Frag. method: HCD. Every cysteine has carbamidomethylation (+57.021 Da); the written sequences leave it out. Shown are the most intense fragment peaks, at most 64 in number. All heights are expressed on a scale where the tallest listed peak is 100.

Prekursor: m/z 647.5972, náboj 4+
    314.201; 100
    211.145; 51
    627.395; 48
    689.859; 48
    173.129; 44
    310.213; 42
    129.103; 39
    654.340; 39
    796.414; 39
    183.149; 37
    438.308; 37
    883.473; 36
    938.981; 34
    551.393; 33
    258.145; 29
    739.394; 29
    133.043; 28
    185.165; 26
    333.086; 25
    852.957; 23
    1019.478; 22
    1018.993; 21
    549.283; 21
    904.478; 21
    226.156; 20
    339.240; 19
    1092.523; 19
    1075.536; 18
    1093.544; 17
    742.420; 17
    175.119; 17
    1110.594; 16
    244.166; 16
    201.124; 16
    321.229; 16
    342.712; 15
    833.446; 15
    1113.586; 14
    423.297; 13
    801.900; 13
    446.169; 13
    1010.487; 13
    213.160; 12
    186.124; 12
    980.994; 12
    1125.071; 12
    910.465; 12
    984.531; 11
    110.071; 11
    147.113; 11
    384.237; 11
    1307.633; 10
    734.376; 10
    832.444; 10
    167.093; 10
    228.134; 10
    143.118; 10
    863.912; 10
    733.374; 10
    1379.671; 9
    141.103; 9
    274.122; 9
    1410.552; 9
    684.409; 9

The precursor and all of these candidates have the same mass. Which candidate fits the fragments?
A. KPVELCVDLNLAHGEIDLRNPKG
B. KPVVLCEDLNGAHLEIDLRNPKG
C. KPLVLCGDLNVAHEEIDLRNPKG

KPLVLCGDLNVAHEEIDLRNPKG, option C.

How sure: confident
Matched peaks:
ion	m/z
b4-NH3++	211.145
y12++	689.859
PLV internal	310.213
y11++	654.340
y14++	796.414
b4	438.308
b8	883.473
y17++	938.981
b5	551.393
y13++	739.394
imm(C(cam))	133.043
CGD internal	333.086
y15++	852.957
y18++	1018.993
b2	226.156
b3	339.240
y19++	1075.536
b10	1110.594
b3-H2O	321.229
y6++	342.712
PLVL internal	423.297
LCGD internal	446.169
y18-NH3++	1010.487
y2-H2O	186.124
y20++	1125.071
y16++	910.465
imm(H)	110.071
LRN internal	384.237